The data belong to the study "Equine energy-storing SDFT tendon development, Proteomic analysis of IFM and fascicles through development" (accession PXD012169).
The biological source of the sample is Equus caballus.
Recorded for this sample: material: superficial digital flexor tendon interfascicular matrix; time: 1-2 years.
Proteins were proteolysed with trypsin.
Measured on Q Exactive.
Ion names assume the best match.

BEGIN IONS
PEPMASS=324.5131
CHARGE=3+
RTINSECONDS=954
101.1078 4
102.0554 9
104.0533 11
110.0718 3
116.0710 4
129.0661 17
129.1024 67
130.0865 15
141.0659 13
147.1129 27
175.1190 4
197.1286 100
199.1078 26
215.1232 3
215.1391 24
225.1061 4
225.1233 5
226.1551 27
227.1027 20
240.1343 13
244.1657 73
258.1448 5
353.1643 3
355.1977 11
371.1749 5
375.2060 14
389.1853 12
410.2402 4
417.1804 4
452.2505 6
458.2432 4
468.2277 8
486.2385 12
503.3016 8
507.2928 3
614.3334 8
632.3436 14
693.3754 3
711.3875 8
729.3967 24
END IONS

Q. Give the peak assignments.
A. {"imm K": 101.1078, "a1": 102.0554, "imm M": 104.0533, "y1-H2O": 129.1024, "y1-NH3": 130.0865, "y1": 147.1129, "a2": 215.1391, "b2-H2O": 225.1233, "y2-H2O": 226.1551, "y2": 244.1657, "int(PEK)": 355.1977, "int(EKM-H2O)": 371.1749, "y3": 375.2060, "int(EKM)": 389.1853, "int(PEKM)": 486.2385, "y4": 503.3016, "y5-H2O": 614.3334, "y5": 632.3436, "y6-H2O": 711.3875, "y6": 729.3967}

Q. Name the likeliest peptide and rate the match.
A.
* ELPEKMPK 0.99